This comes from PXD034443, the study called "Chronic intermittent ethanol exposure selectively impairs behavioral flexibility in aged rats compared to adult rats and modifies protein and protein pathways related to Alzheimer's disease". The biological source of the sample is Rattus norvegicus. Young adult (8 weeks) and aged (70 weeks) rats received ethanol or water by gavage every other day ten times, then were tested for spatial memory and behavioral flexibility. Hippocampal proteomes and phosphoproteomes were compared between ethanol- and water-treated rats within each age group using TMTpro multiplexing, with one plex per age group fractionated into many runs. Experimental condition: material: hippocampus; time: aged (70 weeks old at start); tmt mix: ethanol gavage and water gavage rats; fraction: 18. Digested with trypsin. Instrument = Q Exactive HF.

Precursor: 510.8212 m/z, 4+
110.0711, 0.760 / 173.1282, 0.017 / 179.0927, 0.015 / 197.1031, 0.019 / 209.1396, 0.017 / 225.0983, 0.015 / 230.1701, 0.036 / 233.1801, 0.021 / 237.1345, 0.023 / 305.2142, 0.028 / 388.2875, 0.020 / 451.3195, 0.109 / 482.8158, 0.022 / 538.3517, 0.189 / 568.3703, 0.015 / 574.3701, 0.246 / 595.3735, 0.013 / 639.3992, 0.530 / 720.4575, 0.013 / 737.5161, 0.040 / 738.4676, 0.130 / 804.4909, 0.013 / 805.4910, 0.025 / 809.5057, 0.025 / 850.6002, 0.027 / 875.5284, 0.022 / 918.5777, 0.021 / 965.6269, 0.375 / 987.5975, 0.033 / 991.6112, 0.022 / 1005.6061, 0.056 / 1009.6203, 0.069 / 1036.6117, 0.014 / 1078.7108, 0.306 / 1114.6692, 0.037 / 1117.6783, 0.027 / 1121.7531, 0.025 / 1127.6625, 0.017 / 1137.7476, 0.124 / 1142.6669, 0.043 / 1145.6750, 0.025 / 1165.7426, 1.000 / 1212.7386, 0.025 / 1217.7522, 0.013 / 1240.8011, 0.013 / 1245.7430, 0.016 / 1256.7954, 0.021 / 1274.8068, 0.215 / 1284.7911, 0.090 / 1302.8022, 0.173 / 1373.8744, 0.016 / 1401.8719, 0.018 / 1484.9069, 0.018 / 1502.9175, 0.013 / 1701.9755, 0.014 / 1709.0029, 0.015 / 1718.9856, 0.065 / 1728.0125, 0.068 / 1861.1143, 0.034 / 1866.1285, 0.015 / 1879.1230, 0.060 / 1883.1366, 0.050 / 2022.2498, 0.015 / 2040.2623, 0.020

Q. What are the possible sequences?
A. [+304.2071]-K[+304.2071]IDLSHVTSK[+304.2071]
Reliability: near certain

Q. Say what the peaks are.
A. 1165.7426 -> b(5), 110.0711 -> immonium H, 639.3992 -> y(3), 965.6269 -> b(3), 1078.7108 -> b(4), 574.3701 -> b(5)-H2O^2, 1274.8068 -> a(6), 538.3517 -> y(2), 1302.8022 -> b(6), 738.4676 -> y(4), 1137.7476 -> a(5), 451.3195 -> y(1), 1284.7911 -> b(6)-H2O, 737.5161 -> b(1), 305.2142 -> whole tag, 850.6002 -> b(2), 237.1345 -> int. HV, 875.5284 -> y(5), 2040.2623 -> prec, 197.1031 -> int. SH-CO, 1484.9069 -> b(8)-H2O, 1401.8719 -> b(7), 209.1396 -> int. HV-CO, 1373.8744 -> a(7), 225.0983 -> int. SH, 720.4575 -> y(4)-H2O, 1502.9175 -> b(8)

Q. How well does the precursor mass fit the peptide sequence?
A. Theory gives m/z 510.8213; the error is then -0.2 ppm.